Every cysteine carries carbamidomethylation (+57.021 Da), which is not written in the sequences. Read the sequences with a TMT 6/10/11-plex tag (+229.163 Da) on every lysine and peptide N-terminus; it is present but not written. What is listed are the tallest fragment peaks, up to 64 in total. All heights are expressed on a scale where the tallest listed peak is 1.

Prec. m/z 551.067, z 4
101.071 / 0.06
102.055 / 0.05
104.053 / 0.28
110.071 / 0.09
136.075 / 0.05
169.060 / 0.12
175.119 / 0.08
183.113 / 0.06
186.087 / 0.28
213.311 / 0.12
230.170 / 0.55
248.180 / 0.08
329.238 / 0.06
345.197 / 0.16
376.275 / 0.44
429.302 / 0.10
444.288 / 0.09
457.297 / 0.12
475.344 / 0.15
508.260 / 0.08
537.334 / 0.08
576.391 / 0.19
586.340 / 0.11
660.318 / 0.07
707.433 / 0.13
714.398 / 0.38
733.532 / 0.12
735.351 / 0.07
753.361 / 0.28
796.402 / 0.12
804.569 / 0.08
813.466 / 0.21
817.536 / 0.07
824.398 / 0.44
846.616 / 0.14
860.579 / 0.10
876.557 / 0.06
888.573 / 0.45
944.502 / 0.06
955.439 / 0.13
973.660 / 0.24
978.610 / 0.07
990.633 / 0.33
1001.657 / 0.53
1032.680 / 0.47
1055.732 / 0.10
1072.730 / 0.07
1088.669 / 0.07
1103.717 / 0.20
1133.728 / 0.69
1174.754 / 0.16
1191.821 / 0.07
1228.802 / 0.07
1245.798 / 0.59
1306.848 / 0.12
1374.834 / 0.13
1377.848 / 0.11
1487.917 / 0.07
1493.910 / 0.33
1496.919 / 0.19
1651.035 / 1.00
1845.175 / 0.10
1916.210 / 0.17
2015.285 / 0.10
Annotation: 102.055 E immonium, 104.053 M immonium, 136.075 Y immonium, 230.170 tag ion, 345.197 b_1, 376.275 y_1, 508.260 b_2, 733.532 y_2, 735.351 b_5-H2O, 753.361 b_5, 796.402 a_6, 824.398 b_6, 846.616 y_3, 955.439 b_7, 1032.680 y_5, 1133.728 y_6, 1228.802 y_7-H2O, 1377.848 y_8
Sequences that fit:
1. DYTSGAMLTGELKK (0.99)
Mods: only the fixed ones
Calculated mass: 2200.2382 Da
Share of listed intensity explained: 35%
Backbone bonds with an ion: 10 of 13
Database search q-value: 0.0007
Protein match: Tryptophan--tRNA ligase, cytoplasmic (WARS1, P23381)
Protein positions: 419-432
Order not shown by the fragments: T3-G5, G10-E11

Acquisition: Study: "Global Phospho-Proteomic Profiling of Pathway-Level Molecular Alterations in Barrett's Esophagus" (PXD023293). Taxonomy: Homo sapiens. Conditions of this sample: material: esophageal biopsy; multiplexed: Barrett's esophagus, paired adjacent normal and non-Barrett's control biopsies. The digest was prepared with trypsin. Instrument: Q Exactive HF-X. Note that fragments of known charge are reported as if singly charged.